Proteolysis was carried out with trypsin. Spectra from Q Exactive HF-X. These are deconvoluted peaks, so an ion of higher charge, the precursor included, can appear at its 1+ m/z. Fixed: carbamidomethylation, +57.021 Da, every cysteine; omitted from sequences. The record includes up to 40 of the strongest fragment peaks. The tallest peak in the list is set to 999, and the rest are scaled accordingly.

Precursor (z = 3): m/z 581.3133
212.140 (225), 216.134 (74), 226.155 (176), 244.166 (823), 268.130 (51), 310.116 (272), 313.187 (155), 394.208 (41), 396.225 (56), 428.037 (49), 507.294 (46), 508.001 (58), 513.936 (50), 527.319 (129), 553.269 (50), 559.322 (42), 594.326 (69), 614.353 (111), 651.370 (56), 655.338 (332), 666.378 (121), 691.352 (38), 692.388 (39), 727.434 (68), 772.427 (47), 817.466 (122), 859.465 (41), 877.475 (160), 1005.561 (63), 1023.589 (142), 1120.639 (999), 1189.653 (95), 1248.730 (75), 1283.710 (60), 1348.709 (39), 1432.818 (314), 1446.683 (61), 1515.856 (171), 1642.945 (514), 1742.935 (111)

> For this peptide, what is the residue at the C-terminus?
K, lysine.

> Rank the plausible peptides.
KT[Phospho]PSKPPAQLSPSVPK - 99%

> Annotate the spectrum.
- b2-H3PO4, 212.14
- int. SK, 216.13
- y2-H2O, 226.16
- y2, 244.17
- b2, 310.12
- int. PSK, 313.19
- int. PPAQ, 394.21
- b4-H3PO4, 396.23
- int. PSKPP, 507.29
- y5, 527.32
- b11-H3PO4²⁺, 559.32
- int. PPAQLS, 594.33
- y6, 614.35
- b13-H3PO4²⁺, 651.37
- b13-H2O²⁺, 691.35
- y7, 727.43
- y10, 1023.59
- y11, 1120.64
- y12, 1248.73
- y14, 1432.82
- y15-H3PO4, 1515.86

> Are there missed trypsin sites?
1 missed, following K1.